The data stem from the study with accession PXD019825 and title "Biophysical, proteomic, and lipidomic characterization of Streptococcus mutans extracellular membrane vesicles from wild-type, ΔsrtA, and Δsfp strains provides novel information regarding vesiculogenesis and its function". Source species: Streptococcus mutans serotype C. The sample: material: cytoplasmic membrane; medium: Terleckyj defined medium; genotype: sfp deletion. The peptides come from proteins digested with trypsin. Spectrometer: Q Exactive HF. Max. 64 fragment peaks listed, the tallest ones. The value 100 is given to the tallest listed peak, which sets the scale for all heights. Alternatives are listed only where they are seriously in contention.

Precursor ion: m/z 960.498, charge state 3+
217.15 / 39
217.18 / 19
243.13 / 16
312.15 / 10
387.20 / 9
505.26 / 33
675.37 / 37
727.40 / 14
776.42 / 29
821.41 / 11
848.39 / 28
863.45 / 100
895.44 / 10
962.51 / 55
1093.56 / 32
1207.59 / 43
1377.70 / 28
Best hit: LESLGVQGSNGISIFGLNMVSTGLTQEK [90%]
Molecular formula: C124H207N33O43S
Calculated monoisotopic mass: 2878.4746 Da
Bonds covered: 10 of 27
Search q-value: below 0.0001
Assignments:
217.15 / 39 "none"
217.18 / 19 "none"
243.13 / 16 "b2"
312.15 / 10 "b3-H2O"
387.20 / 9 "none"
505.26 / 33 "y4"
675.37 / 37 "y6"
727.40 / 14 "b7"
776.42 / 29 "y7"
821.41 / 11 "none"
848.39 / 28 "none"
863.45 / 100 "y8"
895.44 / 10 "none"
962.51 / 55 "y9"
1093.56 / 32 "y10"
1207.59 / 43 "y11"
1377.70 / 28 "y13"